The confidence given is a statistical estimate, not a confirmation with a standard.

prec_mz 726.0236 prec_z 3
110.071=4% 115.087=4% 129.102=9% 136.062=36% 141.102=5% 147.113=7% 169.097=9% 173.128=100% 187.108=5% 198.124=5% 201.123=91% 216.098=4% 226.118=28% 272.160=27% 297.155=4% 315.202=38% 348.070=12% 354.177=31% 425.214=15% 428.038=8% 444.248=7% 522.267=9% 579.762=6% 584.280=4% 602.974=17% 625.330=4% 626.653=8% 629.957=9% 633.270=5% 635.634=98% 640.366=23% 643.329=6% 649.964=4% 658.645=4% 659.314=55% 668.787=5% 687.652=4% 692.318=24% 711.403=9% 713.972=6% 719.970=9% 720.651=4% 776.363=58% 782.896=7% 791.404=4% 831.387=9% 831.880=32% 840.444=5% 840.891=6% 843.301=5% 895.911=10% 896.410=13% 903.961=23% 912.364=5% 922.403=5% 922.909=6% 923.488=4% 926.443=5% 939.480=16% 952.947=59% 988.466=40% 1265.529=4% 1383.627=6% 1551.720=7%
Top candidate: TVAPQQPAPQHT(ph)EAPVEPAK
Probability: 0.99
Modifications: phosphorylation on T12
Formula: C92H147N26O33P
Mass error: +5.9 ppm
Backbone bonds with an ion: 11 of 19
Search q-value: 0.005
Organism: Pseudomonas aeruginosa
Precursor neutral mass: 2175.049 Da
What each peak is: y1 (147.11), y3 (315.20), y4 (444.25), y6 (640.37), y7 (711.40), y8 (840.44), y10^2 (579.76), y12 (1383.63), y12^2 (692.32), y14 (1551.72), y14^2 (776.36), y17^2 (952.95), y17^3 (635.63), y18^2 (988.47), y18^3 (659.31), b2 (201.12), b3 (272.16), b6 (625.33), y1-18 (129.10), y9-98 (923.49), y12-98^2 (643.33), y15-98^2 (791.40), y15-18^2 (831.39), y15-17^2 (831.88), y16-17^2 (895.91), y17-98^2 (903.96), y18-98^2 (939.48), b17-17^2 (922.91), a2 (173.13), AP-28 internal (141.10), AP internal (169.10), PQ-28 internal (198.12), PQ internal (226.12), APQ internal (297.16), PQQ internal (354.18), APQQ internal (425.21), PQQPA internal (522.27), immonium H (110.07), y16-17^2 13C (896.41)

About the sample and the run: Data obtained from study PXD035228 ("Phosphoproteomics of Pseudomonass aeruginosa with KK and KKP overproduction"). Material from Pseudomonas aeruginosa PAO1 was analysed. Conditions of this sample: strain: PAO1; genotype: overexpression of pfkA-pfkB-pfpC (KKP) from pHERD20T; treatment: L-arabinose induction; medium: LB with ampicillin. The sample was digested using trypsin. Note that the data were acquired on Q Exactive HF with HCD fragmentation.